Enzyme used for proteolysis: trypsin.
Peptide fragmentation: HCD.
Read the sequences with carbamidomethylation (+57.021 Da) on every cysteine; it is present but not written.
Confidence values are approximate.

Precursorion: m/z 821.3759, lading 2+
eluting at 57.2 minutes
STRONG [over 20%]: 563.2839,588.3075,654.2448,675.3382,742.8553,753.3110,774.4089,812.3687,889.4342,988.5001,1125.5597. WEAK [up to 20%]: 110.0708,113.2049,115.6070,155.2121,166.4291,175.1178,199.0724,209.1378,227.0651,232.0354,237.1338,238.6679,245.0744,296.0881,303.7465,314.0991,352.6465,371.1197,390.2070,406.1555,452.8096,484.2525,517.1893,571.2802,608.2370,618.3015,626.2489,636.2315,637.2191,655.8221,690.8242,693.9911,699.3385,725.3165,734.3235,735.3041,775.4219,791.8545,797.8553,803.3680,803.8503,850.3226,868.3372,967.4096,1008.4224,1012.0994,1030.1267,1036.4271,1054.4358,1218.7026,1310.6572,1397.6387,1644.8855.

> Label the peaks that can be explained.
175.1178 is y1 +R, 390.2070 is y3 +SQ, 588.3075 is y5 +PT, 675.3382 is y6 +S, 774.4089 is y7 +V, 889.4342 is y8 +D, 988.5001 is y9 +V, 1125.5597 is y10 +H, 563.2839 is y10²⁺, 655.8221 is y12²⁺ +GQ, 699.3385 is y13²⁺ +S, 742.8553 is y14²⁺ +S, 245.0744 is b2 +(+42.01)-DS, 517.1893 is b5 +SGQ, 654.2448 is b6 +H, 753.3110 is b7 +V, 868.3372 is b8 +D, 967.4096 is b9 +V, 1054.4358 is b10 +S, 734.3235 is b14²⁺, 571.2802 is y5-NH3, 618.3015 is y11-H2O²⁺, 690.8242 is y13-NH3²⁺, 227.0651 is b2-H2O, 314.0991 is b3-H2O, 371.1197 is b4-H2O, 636.2315 is b6-H2O, 637.2191 is b6-NH3, 735.3041 is b7-H2O, 850.3226 is b8-H2O, 1036.4271 is b10-H2O, 725.3165 is b14-H2O²⁺, 626.2489 is a6, 812.3687 is prec-H2O²⁺, 209.1378 is int(HV-CO), 237.1338 is int(HV), 110.0708 is imm. H

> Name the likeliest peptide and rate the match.
(+42.01)-DSSGQHVDVSPTSQR (confidence 99%)

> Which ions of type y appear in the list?
y1, y3, y5, y6, y7, y8, y9, y10, y12, y13 and y14.

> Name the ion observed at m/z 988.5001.
m/z 988.5001 is due to y9, that is, the last 9 residues (VDVSPTSQR), charge 1+.

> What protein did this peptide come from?
Aconitate hydratase, mitochondrial (ACO2, Q99798), residues 550 to 564.